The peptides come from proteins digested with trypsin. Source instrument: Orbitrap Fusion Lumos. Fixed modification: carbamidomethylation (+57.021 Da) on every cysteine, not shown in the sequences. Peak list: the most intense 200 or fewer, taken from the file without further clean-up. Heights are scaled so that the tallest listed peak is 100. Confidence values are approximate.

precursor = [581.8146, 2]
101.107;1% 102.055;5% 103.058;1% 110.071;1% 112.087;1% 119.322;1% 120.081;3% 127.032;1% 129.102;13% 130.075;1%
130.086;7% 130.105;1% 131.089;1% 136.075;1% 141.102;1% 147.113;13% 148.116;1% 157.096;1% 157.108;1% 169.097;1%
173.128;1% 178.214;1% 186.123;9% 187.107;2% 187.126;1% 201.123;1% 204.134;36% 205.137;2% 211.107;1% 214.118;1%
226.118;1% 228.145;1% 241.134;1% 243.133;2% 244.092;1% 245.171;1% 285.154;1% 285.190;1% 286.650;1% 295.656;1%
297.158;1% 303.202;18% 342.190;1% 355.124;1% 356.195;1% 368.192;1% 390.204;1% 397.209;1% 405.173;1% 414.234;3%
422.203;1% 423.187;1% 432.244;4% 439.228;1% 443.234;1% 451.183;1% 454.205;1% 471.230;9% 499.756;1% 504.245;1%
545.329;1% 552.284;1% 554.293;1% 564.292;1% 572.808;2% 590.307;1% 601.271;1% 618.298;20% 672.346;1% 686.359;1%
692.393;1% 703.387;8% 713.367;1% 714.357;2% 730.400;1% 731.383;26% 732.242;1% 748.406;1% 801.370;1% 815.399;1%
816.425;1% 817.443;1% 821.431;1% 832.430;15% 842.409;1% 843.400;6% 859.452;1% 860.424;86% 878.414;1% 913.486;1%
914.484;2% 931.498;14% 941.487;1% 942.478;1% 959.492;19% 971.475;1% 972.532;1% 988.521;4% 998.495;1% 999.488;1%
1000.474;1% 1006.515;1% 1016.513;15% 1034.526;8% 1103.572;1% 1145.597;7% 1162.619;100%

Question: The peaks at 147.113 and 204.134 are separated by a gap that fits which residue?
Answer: The distance between the peaks is 57.021, which fits the residue mass of glycine (G), 57.021.

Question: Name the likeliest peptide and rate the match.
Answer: RANEFLEVGK [0.99]

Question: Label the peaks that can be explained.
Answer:
  101.107 imm K
  102.055 imm E
  103.058 imm E M+1
  112.087 imm R-NH3
  120.081 imm F
  129.102 y(1)-H2O
  130.086 y(1)-NH3
  130.105 y(1)-H2O M+1
  131.089 y(1)-NH3 M+1
  147.113 y(1)
  148.116 y(1) M+1
  157.096 VG internal
  186.123 y(2)-H2O
  187.107 y(2)-NH3
  187.126 y(2)-H2O M+1
  204.134 y(2)
  205.137 y(2) M+1
  228.145 b(2)
  243.133 LE internal
  244.092 NE internal
  285.190 y(3)-H2O
  303.202 y(3)
  342.190 b(3)
  390.204 EFL internal
  414.234 y(4)-H2O
  422.203 b(7)-NH3++
  432.244 y(4)
  443.234 a(4)
  454.205 b(4)-NH3
  471.230 b(4)
  499.756 b(9)-H2O++
  504.245 NEFL internal
  545.329 y(5)
  572.808 precursor-H2O++
  590.307 a(5)
  601.271 b(5)-NH3
  618.298 b(5)
  692.393 y(6)
  703.387 a(6)
  713.367 b(6)-H2O
  714.357 b(6)-NH3
  731.383 b(6)
  821.431 y(7)
  832.430 a(7)
  842.409 b(7)-H2O
  843.400 b(7)-NH3
  860.424 b(7)
  931.498 a(8)
  941.487 b(8)-H2O
  959.492 b(8)
  988.521 a(9)
  998.495 b(9)-H2O
  999.488 b(9)-NH3
  1006.515 y(9)
  1016.513 b(9)
  1162.619 precursor

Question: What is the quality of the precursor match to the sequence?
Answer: We calculate m/z 581.8144, so the error is +0.4 ppm.

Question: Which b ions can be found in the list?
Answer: b2, b3, b4, b5, b6, b7, b8 and b9.